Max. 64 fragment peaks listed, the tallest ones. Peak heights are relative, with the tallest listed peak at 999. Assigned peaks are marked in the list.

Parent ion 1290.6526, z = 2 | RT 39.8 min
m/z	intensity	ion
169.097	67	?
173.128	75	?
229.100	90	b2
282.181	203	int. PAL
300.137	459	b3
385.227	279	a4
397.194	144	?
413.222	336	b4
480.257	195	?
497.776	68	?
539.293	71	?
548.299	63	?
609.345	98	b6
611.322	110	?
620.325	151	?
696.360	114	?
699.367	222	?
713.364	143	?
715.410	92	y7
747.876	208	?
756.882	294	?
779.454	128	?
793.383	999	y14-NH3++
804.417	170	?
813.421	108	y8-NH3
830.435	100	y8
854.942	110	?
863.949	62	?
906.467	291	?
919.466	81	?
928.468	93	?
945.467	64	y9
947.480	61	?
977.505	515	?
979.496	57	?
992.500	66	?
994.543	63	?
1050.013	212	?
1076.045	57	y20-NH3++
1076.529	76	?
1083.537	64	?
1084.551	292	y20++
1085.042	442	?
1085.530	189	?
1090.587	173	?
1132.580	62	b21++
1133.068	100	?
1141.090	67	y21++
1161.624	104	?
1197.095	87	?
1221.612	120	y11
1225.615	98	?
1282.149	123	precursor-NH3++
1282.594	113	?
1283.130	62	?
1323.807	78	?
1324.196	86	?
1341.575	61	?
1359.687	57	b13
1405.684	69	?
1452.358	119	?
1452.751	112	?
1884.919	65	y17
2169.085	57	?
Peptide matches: {"MPALPVSPNAMHIYLDDKGNVQGL": "good"}
Modified residues: none | Precursor error: +1.2 ppm | Explained intensity: 38% | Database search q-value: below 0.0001 | Source protein: Formate--tetrahydrofolate ligase (fhs, B2UN63) | Protein positions: 534-557 | Taxon: Akkermansia muciniphila | Order taken from the database: M1-P2, P5-V6, P8-I13, Y14-L15, K18-V21, Q22-L24

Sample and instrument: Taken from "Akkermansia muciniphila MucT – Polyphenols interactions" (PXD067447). This sample is of Akkermansia muciniphila ATCC BAA-835 origin. Experimental condition: strain: MucT (ATCC BAA-835); material: cells; medium: basal medium; treatment: vehicle control; time: 21 h. Peptides were produced with trypsin as the protease. Instrument = Orbitrap Exploris 480; fragmentation = HCD.